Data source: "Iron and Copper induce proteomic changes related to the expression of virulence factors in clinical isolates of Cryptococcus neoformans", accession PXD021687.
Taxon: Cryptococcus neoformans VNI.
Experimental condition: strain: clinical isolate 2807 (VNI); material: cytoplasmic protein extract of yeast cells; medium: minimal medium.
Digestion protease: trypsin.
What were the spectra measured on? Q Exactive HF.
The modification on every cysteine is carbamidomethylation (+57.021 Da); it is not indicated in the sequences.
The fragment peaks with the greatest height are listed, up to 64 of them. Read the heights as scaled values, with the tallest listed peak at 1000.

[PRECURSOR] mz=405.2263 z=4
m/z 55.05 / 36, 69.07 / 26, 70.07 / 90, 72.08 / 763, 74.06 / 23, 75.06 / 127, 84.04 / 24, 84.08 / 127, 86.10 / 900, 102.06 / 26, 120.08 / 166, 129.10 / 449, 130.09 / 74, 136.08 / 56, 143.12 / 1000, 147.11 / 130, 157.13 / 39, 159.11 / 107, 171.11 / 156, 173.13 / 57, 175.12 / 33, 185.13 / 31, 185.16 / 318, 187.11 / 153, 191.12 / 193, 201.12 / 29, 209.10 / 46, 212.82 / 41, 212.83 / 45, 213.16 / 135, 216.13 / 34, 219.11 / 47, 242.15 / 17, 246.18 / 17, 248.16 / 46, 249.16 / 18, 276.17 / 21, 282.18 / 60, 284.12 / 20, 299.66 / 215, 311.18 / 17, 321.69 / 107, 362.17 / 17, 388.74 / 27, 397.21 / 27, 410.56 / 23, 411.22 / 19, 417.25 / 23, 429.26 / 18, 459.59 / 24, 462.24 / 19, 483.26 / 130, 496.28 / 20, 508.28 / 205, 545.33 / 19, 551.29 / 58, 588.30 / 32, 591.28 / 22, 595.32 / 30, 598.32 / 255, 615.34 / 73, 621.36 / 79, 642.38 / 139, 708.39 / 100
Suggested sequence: GIAFKDESKPGELVK - 0.99
Chemical formula: C73H120N18O23 | Monoisotopic mass: 1616.8774 Da | Precursor mass error: -0.8 ppm | Explained intensity: 74% | Cleavages seen: 9 of 14 | Species: Cryptococcus neoformans | Precursor neutral mass: 1616.876 Da | Residues the ladder does not order: G1-I2, D6-E7, S8-K9, G11-L13
Ion assignments: 143.12 -> a2, 86.10 -> imm. L/I, 72.08 -> imm. V, 129.10 -> y1-H2O, 185.16 -> int. LV-CO, 191.12 -> int. AF-CO, 120.08 -> imm. F, 171.11 -> b2, 642.38 -> y6, 213.16 -> int. LV, 147.11 -> y1, 483.26 -> y13(3+), 84.08 -> imm. K-NH3, 321.69 -> y6(2+), 70.07 -> imm. P, 130.09 -> y1-NH3, 615.34 -> y11(2+), 551.29 -> y10(2+), 219.11 -> int. AF, 157.13 -> int. IA-CO, 216.13 -> int. SK, 185.13 -> int. IA, 397.21 -> int. PGEL, 102.06 -> imm. E, 84.04 -> imm. E-H2O, 459.59 -> y12(3+), 74.06 -> y1(2+), 410.56 -> y11(3+), 276.17 -> int. FK, 284.12 -> int. PGE, 496.28 -> int. PGELV, 462.24 -> int. AFKD, 545.33 -> y5, 429.26 -> y8(2+), 246.18 -> y2, 242.15 -> b3